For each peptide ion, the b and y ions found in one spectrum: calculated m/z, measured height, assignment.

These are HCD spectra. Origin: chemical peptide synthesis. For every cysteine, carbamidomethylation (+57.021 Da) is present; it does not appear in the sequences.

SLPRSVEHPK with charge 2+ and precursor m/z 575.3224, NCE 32
BEGIN PEAKS
147.1128/7% y1
201.1234/3% b2
244.1656/99% y2
381.2245/6% y3
453.7432/17% b8++
475.2643/9% y8++
502.2696/3% b9++
531.8063/2% y9++
640.3777/2% b6
696.3675/2% y6
769.4203/35% b7
906.4792/100% b8
949.5214/5% y8
END PEAKS

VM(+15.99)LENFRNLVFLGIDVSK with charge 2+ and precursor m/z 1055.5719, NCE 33
BEGIN PEAKS
147.1128/29% y1
234.1448/100% y2
247.1111/28% b2
333.2133/55% y3
360.1952/6% b3
448.2402/60% y4
561.3243/9% y5
567.2922/30% b9++
616.8264/19% b10++
618.3457/53% y6
690.3607/8% b11++
731.4298/22% y7
775.4134/4% b13++
811.4567/5% y14++
878.4982/35% y8
906.4502/8% b7
932.5200/5% y16++
977.5666/7% y9
1020.4931/5% b8
1133.5771/18% b9
1204.6936/13% y11
1232.6456/41% b10
1360.7947/5% y12
1379.7140/24% b11
1492.7981/13% b12
1549.8196/12% b13
1621.9060/3% y14
1662.9036/7% b14
1777.9305/19% b15
END PEAKS

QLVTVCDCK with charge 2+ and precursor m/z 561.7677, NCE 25
BEGIN PEAKS
147.1128/4% y1
242.1499/28% b2
307.1435/31% y2
341.1384/4% y5++
341.2183/16% b3
391.6622/12% y6++
422.1704/10% y3
441.1964/12% y7++
442.2660/2% b4
582.2010/68% y4
681.2695/41% y5
782.3171/100% y6
881.3856/81% y7
994.4696/4% y8
END PEAKS

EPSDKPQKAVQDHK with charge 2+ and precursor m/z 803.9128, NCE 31
BEGIN PEAKS
284.1717/93% y2
399.1987/11% y3
525.7881/7% y9++
527.2573/11% y4
557.2566/11% b5
589.8356/54% y10++
626.3256/14% y5
690.8651/14% y12++
697.3628/25% y6
730.8600/86% b13++
739.3915/79% y13++
825.4577/14% y7
1050.5691/100% y9
1080.5684/7% b10
1178.6641/14% y10
1208.6270/11% b11
1323.6539/29% b12
END PEAKS

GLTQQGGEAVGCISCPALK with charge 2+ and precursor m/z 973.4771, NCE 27
BEGIN PEAKS
147.1128/5% y1
171.1128/6% b2
260.1969/5% y2
272.1605/6% b3
331.2340/2% y3
400.2191/6% b4
428.2867/37% y4
528.2776/12% b5
585.2991/5% b6
588.3174/11% y5
642.3206/4% b7
675.3494/25% y6
771.3632/11% b8
773.8713/8% y15++
788.4335/10% y7
837.9005/9% y16++
842.4003/15% b9
888.4244/10% y17++
941.4687/19% b10
948.4641/12% y8
998.4902/2% b11
1005.4856/100% y9
1104.5540/34% y10
1158.5208/4% b12
1175.5912/39% y11
1271.6049/4% b13
1304.6337/11% y12
1358.6368/3% b14
1361.6552/18% y13
1418.6766/55% y14
1518.6675/4% b15
1546.7352/18% y15
1674.7938/1% y16
END PEAKS

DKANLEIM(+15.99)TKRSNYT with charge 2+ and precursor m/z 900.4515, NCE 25
BEGIN PEAKS
778.8905/50% y13++
840.9223/100% b14++
842.9380/100% y14++
869.4476/50% y7
END PEAKS

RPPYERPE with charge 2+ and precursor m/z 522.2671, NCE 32
BEGIN PEAKS
245.1132/43% y2
254.1611/12% b2
395.6901/8% y6++
400.2141/49% b6++
401.2143/12% y3
444.2165/39% y7++
448.7405/9% b7++
530.2569/3% y4
643.3198/24% b5
693.3203/5% y5
790.3730/36% y6
799.4210/3% b6
887.4258/100% y7
END PEAKS

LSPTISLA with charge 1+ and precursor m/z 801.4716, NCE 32
BEGIN PEAKS
201.1234/27% b2
203.1390/17% y2
290.1711/7% y3
399.2238/100% b4
403.2551/7% y4
512.3079/37% b5
599.3399/17% b6
601.3555/57% y6
END PEAKS

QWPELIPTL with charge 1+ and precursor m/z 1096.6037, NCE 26
BEGIN PEAKS
315.1452/10% b2
330.2024/16% y3
412.1979/2% b3
443.2864/5% y4
541.2405/3% b4
654.3246/30% b5
767.4086/100% b6
782.4658/24% y7
864.4614/2% b7
965.5091/2% b8
968.5452/1% y8
END PEAKS